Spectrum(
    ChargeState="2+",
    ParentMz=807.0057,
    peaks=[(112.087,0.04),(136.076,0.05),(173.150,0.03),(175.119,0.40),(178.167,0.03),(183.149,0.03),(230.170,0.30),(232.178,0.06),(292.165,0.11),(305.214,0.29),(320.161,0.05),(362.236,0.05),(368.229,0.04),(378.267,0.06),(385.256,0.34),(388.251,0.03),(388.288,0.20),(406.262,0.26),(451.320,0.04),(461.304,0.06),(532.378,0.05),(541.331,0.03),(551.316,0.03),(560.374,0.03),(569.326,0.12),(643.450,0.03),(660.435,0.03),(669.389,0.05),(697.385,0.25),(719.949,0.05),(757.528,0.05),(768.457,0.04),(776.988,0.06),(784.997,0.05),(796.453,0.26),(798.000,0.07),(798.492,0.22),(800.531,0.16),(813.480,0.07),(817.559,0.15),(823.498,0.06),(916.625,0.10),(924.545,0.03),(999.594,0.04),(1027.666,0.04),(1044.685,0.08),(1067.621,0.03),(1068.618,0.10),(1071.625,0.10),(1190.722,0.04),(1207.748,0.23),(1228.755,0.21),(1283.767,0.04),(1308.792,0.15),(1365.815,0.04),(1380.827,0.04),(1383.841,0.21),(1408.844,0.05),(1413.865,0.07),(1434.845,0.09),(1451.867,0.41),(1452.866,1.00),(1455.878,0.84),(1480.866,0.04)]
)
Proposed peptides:
- [TMTpro]-TYQVK[TMTpro]PIR | almost certain, 99%
Elemental formula: C62[13C]14H127N15[15N]4O18 | Theoretical neutral mass: 1611.9958 Da | Precursor mass error: +0.7 ppm | Share of listed intensity explained: 47% | Bond coverage: 6 of 7 | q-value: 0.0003 | Protein: Methionine aminopeptidase 2 (METAP2, P50579) | Position in protein: 319-326 | Measured neutral mass: 1611.997 Da | Residues whose order the peaks leave open: P6-I7
Peak labels: 175.119 = y1+ +R | 385.256 = y3+ +PI | 817.559 = y4+ +K[TMTpro] | 916.625 = y5+ +V | 1044.685 = y6+ +Q | 1207.748 = y7+ +Y | 406.262 = b1+ +[TMTpro]-T | 569.326 = b2+ +Y | 697.385 = b3+ +Q | 796.453 = b4+ +V | 1228.755 = b5+ +K[TMTpro] | 719.949 = b7++ +PI | 368.229 = y3-NH3+ | 800.531 = y4-NH3+ | 1027.666 = y6-NH3+ | 1190.722 = y7-NH3+ | 551.316 = b2-H2O+ | 1308.792 = b6-NH3+ | 378.267 = a1+ | 541.331 = a2+ | 669.389 = a3+ | 768.457 = a4+ | 798.000 = precursor-H2O++ | 798.492 = precursor-NH3++ | 532.378 = int VK[TMTpro] | 643.450 = int K[TMTpro]PI | 660.435 = int QVK[TMTpro] | 823.498 = int YQVK[TMTpro] | 112.087 = immonium R-NH3 | 136.076 = immonium Y | 305.214 = tag ion

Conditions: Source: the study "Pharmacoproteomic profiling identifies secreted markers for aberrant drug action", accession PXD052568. The sample was obtained from Homo sapiens. The study profiled the effects of 46 drugs and 8 tool compounds with different levels of liver-injury concern on the secretome of HepaRG hepatocyte-like cells, using TMT-based proteomics. Intracellular thermal proteome profiling was used to link dysregulated mechanisms to extracellular markers. Sample details: strain: HepaRG. Enzyme: trypsin.